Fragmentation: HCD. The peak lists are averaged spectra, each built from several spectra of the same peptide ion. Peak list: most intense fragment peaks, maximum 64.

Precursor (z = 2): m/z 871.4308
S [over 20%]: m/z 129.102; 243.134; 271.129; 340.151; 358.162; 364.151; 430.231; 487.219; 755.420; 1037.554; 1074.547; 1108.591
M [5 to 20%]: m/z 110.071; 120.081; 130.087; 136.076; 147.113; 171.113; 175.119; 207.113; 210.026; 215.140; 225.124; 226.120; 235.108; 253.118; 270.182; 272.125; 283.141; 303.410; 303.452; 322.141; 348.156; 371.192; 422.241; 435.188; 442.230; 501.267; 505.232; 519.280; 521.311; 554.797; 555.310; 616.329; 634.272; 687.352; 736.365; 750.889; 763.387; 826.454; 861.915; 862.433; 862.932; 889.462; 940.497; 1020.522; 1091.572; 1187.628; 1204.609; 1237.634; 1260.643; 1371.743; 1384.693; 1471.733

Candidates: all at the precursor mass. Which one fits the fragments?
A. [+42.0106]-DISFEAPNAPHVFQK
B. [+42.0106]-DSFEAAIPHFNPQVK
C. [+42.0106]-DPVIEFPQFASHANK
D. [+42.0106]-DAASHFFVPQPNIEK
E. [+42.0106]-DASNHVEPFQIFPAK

(A)

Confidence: 0.99
Peak identities: 110.071 (imm. H); 120.081 (imm. F); 129.102 (y1-H2O); 130.087 (y1-NH3); 147.113 (y1); 207.113 (int(SF-CO)); 235.108 (int(SF)); 243.134 (a2); 253.118 (b2-H2O); 271.129 (b2); 283.141 (int(APN)); 340.151 (b3-H2O); 348.156 (int(FEA)); 358.162 (b3); 364.151 (int(SFE)); 422.241 (y3); 435.188 (int(SFEA)); 487.219 (b4-H2O); 505.232 (b4); 519.280 (y9^2+); 521.311 (y4); 554.797 (y10^2+); 616.329 (int(PNAPHV)); 634.272 (b5); 736.365 (y13^2+); 755.420 (y6); 826.454 (y7); 862.433 (precursor-H2O^2+); 862.932 (precursor-H2O^2+ M+1); 940.497 (y8); 1020.522 (y9-NH3); 1037.554 (y9); 1091.572 (y10-NH3); 1108.591 (y10); 1237.634 (y11); 1384.693 (y12); 1471.733 (y13)